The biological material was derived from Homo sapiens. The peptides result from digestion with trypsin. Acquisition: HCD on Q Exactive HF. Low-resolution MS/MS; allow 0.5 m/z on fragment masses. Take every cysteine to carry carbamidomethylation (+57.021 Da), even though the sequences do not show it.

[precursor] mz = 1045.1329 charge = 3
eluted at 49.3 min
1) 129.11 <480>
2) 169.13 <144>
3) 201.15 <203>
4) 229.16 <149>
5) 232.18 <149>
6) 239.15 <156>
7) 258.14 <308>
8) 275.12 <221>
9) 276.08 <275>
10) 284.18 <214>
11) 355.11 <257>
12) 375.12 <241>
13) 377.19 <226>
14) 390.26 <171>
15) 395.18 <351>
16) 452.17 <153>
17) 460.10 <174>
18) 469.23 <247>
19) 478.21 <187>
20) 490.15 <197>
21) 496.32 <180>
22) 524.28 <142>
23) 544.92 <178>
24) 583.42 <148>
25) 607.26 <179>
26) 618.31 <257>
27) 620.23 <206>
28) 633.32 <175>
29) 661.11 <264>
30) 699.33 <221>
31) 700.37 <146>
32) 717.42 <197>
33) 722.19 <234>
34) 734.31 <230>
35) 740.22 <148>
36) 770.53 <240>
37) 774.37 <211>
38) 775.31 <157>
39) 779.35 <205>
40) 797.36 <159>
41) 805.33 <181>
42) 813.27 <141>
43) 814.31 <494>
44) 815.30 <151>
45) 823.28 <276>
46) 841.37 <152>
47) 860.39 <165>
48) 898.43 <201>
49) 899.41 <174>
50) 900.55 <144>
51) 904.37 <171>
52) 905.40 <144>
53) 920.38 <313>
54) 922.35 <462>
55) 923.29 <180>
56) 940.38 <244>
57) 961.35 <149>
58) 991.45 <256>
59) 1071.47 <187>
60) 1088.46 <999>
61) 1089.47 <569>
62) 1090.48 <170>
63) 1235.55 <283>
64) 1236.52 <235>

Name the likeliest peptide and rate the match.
{"EQHTEDTVKDCVDIEVFPAGENTEDQK": "very high"}

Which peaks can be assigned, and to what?
129.11: y1-18
258.14: b2
275.12: y2
377.19: b3-18
390.26: y3
395.18: b3
478.21: b4-18
496.32: y9(2+) or b4
544.92: y10(2+)
607.26: b5-18
618.31: y11(2+)
620.23: y5
722.19: b6-18 or b12(2+)
734.31: y6
740.22: b6
770.53: b13-18(2+)
779.35: b13(2+)
823.28: b7-18
841.37: b7
920.38: y8
922.35: b8-18
923.29: b8-18 isotope
940.38: b8
991.45: y9
1071.47: y10-17
1088.46: y10
1089.47: y10 isotope
1235.55: y11
1236.52: y11 isotope

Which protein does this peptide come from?
Leucine-rich repeat flightless-interacting protein 1 (LRRFIP1, Q32MZ4), residues 324 to 350.

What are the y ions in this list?
y2, y3, y5, y6, y8, y9, y10 and y11.